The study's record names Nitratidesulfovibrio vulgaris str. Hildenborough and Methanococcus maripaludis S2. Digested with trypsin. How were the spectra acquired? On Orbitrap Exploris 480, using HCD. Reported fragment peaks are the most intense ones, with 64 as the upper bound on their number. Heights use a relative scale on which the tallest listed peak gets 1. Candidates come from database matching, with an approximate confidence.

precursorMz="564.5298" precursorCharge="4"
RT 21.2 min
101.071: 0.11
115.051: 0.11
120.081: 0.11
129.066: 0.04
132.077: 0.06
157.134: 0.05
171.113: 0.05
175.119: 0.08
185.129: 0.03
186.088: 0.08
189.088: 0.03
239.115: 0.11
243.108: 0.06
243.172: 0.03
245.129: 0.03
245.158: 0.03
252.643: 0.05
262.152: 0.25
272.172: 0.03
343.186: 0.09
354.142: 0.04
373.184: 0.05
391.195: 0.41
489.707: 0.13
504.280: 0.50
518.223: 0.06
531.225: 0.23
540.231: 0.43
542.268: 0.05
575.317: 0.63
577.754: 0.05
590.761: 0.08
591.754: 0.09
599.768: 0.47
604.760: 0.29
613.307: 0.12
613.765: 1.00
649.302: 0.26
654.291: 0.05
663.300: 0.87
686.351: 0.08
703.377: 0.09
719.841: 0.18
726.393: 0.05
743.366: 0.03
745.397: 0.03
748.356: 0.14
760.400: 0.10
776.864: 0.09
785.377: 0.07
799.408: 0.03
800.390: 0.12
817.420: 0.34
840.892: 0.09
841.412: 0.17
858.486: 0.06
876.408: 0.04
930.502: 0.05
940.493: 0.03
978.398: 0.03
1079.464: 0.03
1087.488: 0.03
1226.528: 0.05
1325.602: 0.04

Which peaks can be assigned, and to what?
y1: 175.119
y2: 262.152
y3: 391.195
y4: 504.280
y4 2+: 252.643
y5: 575.317
y6: 703.377
y7: 760.400
y8: 817.420
y9: 930.502
b2: 239.115
b3: 354.142
b6: 748.356
b8: 978.398
b8 2+: 489.707
b9: 1079.464
b9 2+: 540.231
b10: 1226.528
b10 2+: 613.765
b11: 1325.602
b11 2+: 663.300
b12 2+: 719.841
b14 2+: 776.864
b15 2+: 840.892
b16 2+: 876.408
y3-H2O: 373.184
y6-NH3: 686.351
y6-H2O 2+: 343.186
y7-NH3: 743.366
y8-H2O: 799.408
y8-NH3: 800.390
b9-H2O 2+: 531.225
b10-H2O 2+: 604.760
b11-H2O 2+: 654.291
internal GG: 115.051
internal AL-CO: 157.134
internal LG: 171.113
internal AL: 185.129
internal GQ: 186.088
internal GGQ: 243.108
imm(Q): 101.071
imm(F): 120.081

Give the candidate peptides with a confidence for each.
  THDTRHDDTFVLGGQALESR | high

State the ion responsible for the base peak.
The ion at m/z 613.765 is b10 2+, corresponding to the first 10 residues (THDTRHDDTF), charge 2+.